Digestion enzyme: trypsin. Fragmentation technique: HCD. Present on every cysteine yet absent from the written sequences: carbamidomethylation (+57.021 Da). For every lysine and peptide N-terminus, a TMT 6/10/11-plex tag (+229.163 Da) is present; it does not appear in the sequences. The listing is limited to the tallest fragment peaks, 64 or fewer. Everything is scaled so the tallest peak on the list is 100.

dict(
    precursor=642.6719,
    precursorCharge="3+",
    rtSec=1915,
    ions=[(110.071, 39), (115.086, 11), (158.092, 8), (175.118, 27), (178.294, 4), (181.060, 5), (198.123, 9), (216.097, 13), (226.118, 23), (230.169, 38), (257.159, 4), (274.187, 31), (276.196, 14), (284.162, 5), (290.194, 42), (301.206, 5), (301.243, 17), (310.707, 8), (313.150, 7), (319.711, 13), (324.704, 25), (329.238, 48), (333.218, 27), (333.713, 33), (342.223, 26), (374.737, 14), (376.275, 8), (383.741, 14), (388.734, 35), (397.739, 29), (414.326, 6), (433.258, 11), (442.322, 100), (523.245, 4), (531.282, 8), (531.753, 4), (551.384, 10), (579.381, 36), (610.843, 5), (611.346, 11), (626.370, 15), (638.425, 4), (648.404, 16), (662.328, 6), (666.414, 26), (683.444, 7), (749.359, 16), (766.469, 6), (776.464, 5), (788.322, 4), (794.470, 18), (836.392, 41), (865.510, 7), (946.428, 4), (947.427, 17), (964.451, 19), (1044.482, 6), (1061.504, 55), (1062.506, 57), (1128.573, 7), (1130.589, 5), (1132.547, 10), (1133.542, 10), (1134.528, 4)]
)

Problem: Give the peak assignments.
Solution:
y1 +R	175.118
y2 +V	274.187
y4 +QE	531.282
y5 +M	662.328
y6 +S	749.359
y7 +S	836.392
y8 +Q	964.451
y9 +P	1061.504
y10 +A	1132.547
b1 +V	329.238
b2 +L	442.322
b3 +H	579.381
b3++	290.194
b4 +S	666.414
b4++	333.713
b5 +Q	794.470
b5++	397.739
b6 +A	865.510
b6++	433.258
y1-NH3	158.092
y2-NH3	257.159
y8-NH3	947.427
y9-NH3	1044.482
b4-H2O	648.404
b4-H2O++	324.704
b5-H2O	776.464
b5-H2O++	388.734
a1	301.243
a2	414.326
a3	551.384
int(PQ-CO)	198.123
int(SQ)	216.097
int(PQ)	226.118
int(PQS)	313.150
H immonium	110.071
intact tag	230.169
y9 13C	1062.506
y10 13C	1133.542

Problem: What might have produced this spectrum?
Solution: VLHSQAPQSSMQEVR
Est. probability: 99%
Could also be: none

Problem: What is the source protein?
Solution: AarF domain-containing protein kinase 1 (Adck1, Q9D0L4, Mus musculus), residues 117 to 131.

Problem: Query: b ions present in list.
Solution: b1, b2, b3, b4, b5 and b6.

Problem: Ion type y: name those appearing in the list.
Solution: y1, y2, y4, y5, y6, y7, y8, y9 and y10.